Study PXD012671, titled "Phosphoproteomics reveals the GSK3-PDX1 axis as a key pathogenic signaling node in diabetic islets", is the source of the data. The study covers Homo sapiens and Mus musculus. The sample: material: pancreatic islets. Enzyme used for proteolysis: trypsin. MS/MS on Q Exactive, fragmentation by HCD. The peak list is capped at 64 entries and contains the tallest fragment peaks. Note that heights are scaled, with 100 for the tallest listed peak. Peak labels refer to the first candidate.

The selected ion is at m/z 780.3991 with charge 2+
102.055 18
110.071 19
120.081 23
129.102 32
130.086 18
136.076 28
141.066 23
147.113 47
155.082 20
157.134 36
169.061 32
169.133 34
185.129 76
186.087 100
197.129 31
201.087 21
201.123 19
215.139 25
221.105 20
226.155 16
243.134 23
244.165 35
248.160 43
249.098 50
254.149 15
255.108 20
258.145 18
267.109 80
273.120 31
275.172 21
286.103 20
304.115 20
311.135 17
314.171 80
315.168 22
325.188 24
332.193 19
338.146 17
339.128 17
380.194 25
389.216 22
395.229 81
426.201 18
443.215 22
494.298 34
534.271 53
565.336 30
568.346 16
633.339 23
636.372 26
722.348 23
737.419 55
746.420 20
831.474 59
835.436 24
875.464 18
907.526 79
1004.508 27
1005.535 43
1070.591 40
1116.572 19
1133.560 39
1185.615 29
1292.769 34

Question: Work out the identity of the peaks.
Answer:
147.113 → y1
275.172 → y2
534.271 → y4
633.339 → y5
746.420 → y6
875.464 → y7
1004.508 → y8
1133.560 → y9
185.129 → b2
314.171 → b3
129.102 → y1-H2O
130.086 → y1-NH3
258.145 → y2-NH3
157.134 → a2
443.215 → int. AELE
102.055 → Imm-E

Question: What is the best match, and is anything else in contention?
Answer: IAELEEELVC[Carbamidomethyl]VQK
Assignment confidence: probable, 90%
Not ruled out: none
Likely also present: ANSTDYGLTAAVFTK/2 at m/z 779.89, with b2 186.087, y2 248.160, b3 273.120, y3 395.229, y4 494.298, y5 565.336, y6 636.372, y7 737.419, y9 907.526, y10 1070.591, y11 1185.615